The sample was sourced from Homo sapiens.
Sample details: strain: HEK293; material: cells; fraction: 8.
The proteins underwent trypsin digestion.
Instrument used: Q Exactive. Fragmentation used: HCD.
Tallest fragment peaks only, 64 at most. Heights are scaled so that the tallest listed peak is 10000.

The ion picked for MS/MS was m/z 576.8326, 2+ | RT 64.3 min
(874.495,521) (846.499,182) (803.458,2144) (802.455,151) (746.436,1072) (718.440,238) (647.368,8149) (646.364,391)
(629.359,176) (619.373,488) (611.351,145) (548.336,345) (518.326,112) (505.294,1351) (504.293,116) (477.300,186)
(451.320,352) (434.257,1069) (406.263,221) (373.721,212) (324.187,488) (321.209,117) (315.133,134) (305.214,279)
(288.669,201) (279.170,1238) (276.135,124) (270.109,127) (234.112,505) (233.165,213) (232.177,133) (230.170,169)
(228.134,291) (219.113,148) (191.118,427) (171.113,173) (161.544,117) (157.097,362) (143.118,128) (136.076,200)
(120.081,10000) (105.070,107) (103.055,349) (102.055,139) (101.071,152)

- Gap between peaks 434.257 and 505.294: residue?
  The residue matching the gap of 71.037 is alanine (A), residue mass 71.037.

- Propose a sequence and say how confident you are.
  (+304.21)-EAAAVGAFL
Estimated probability: 0.99
Not ruled out: none close

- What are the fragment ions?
  F immonium 120.081
b4+ 647.368
b6+ 803.458
b2+ 505.294
y2+ 279.170
b5+ 746.436
b1+ 434.257
b7+ 874.495
a4+ 619.373
AF-CO internal 191.118
VG internal 157.097
a3+ 548.336
AVG internal 228.134
cleaved tag 305.214
a5+ 718.440
a1+ 406.263
a2+ 477.300
a7+ 846.499
b4-H2O+ 629.359
AV internal 171.113
AF internal 219.113
E immonium 102.055
AV-CO internal 143.118
GAF internal 276.135